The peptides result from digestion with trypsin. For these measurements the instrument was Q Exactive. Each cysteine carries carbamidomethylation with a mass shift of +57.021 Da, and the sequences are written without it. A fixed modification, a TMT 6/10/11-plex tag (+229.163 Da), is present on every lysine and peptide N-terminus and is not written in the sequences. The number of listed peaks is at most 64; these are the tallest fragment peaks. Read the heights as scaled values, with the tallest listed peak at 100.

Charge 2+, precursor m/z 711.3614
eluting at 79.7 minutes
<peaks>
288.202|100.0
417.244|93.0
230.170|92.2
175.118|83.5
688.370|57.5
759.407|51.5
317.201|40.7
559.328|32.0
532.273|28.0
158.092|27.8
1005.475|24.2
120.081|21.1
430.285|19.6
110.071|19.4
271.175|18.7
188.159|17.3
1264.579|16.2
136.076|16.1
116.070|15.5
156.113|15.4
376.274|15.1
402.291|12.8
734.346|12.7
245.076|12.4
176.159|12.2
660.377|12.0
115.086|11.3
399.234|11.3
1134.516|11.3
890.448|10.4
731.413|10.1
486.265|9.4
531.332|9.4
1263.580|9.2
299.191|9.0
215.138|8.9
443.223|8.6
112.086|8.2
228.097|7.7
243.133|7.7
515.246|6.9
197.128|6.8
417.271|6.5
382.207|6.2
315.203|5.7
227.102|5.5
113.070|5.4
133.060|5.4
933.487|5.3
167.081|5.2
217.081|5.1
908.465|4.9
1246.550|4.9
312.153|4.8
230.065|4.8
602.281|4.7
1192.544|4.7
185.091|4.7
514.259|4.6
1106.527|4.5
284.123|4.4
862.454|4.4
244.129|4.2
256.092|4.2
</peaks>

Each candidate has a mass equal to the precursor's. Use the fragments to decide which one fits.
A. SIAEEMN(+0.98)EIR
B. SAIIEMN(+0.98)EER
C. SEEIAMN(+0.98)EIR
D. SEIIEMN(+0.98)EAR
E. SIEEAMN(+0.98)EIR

Candidate E. The b and y ion matches total 10 for A, 2 for B, 11 for C, 3 for D and 13 for E.

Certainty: 99%
What each peak is:
- imm R-NH3, 112.086
- y1-NH3, 158.092
- y1, 175.118
- internal IE-CO, 215.138
- internal N(+0.98)E-CO, 217.081
- tag ion, 230.170
- internal IE, 243.133
- internal N(+0.98)E, 245.076
- y2-NH3, 271.175
- y2, 288.202
- b1, 317.201
- y3-H2O, 399.234
- a2, 402.291
- y3, 417.244
- b2, 430.285
- y4-H2O, 514.259
- y4-NH3, 515.246
- a3, 531.332
- y4, 532.273
- b3, 559.328
- a4, 660.377
- b4, 688.370
- a5, 731.413
- y6, 734.346
- b5, 759.407
- a6, 862.454
- b6, 890.448
- b7, 1005.475
- a8, 1106.527
- b8, 1134.516